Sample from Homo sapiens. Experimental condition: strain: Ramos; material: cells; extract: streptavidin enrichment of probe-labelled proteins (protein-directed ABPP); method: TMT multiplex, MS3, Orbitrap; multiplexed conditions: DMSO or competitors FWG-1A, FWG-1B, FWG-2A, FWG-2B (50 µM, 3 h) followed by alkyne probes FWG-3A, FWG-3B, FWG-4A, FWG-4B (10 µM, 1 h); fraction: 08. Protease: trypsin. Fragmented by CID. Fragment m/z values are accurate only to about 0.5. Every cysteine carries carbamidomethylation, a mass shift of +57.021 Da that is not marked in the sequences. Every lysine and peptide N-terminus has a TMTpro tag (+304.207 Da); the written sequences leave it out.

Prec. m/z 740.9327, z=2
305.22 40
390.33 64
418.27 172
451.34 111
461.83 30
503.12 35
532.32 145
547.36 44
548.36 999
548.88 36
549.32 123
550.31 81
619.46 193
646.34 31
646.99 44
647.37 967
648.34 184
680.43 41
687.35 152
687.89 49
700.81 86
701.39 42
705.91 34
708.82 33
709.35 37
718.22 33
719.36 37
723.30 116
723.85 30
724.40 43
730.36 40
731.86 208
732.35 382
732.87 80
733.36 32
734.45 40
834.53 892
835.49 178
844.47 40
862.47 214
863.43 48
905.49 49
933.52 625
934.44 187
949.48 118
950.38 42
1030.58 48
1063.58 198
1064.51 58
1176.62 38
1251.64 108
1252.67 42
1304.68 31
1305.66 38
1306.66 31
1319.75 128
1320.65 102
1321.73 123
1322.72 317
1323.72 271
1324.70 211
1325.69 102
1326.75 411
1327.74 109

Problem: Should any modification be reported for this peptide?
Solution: Modifications to report: none.

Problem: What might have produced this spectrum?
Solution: LNDSQAPK [very high, 99%]

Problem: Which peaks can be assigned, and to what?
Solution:
a1: 390.33
b1: 418.27
y1: 451.34
b2: 532.32
y2: 548.36
y3: 619.46
b3: 647.37
b3 M+1: 648.34
y4-NH3: 730.36
prec-H2O++: 732.35
b4: 734.45
y5: 834.53
y5 M+1: 835.49
b5-H2O: 844.47
b5: 862.47
b5 M+1: 863.43
a6: 905.49
b6: 933.52
b6 M+1: 934.44
y6: 949.48
y6 M+1: 950.38
b7: 1030.58
y7: 1063.58
y7 M+1: 1064.51